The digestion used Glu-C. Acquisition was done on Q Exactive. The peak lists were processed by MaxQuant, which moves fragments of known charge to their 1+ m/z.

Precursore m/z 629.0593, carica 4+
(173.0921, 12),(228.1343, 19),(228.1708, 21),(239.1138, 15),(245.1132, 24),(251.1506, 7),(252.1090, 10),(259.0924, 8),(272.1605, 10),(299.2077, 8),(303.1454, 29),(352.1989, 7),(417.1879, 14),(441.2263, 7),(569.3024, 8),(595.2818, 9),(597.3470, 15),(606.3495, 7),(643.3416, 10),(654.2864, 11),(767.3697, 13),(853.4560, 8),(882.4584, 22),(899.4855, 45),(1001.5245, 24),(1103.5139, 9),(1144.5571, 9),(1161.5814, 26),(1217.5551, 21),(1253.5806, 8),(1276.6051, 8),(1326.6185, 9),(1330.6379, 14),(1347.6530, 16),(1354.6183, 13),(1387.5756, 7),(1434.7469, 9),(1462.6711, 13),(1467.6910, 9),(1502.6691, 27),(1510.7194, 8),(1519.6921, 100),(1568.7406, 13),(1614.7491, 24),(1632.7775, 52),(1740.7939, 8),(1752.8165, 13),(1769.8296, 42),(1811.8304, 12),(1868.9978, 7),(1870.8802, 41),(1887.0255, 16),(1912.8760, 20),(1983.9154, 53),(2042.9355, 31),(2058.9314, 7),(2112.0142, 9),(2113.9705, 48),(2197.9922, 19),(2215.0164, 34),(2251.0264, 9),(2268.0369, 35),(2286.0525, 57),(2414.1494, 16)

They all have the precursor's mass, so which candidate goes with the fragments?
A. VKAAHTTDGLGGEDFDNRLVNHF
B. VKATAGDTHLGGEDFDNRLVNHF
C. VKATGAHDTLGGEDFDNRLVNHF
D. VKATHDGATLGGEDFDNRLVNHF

(B)
Matched b and y ions: 15 for A, 20 for B, 16 for C and 16 for D.

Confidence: 0.99
Annotated peaks:
m/z 1519.6921: y13
m/z 2286.0525: y21
m/z 1632.7775: y14
m/z 2113.9705: y19
m/z 899.4855: y7
m/z 1769.8296: y15
m/z 1870.8802: y16
m/z 2268.0369: y21-H2O
m/z 2215.0164: y20
m/z 2042.9355: y18
m/z 303.1454: y2
m/z 1502.6691: y13-NH3
m/z 1161.5814: y9
m/z 1614.7491: b16
m/z 882.4584: y7-NH3
m/z 228.1708: b2
m/z 2197.9922: y20-NH3
m/z 228.1343: internal-LGG
m/z 2414.1494: y22
m/z 239.1138: internal-TH
m/z 417.1879: y3
m/z 1752.8165: y15-NH3
m/z 1462.6711: y12
m/z 173.0921: internal-AT
m/z 643.3416: b7
m/z 252.1090: internal-NH
m/z 1144.5571: y9-NH3
m/z 1276.6051: y10
m/z 299.2077: b3
m/z 441.2263: b9^2+
m/z 352.1989: internal-THL
m/z 251.1506: internal-HL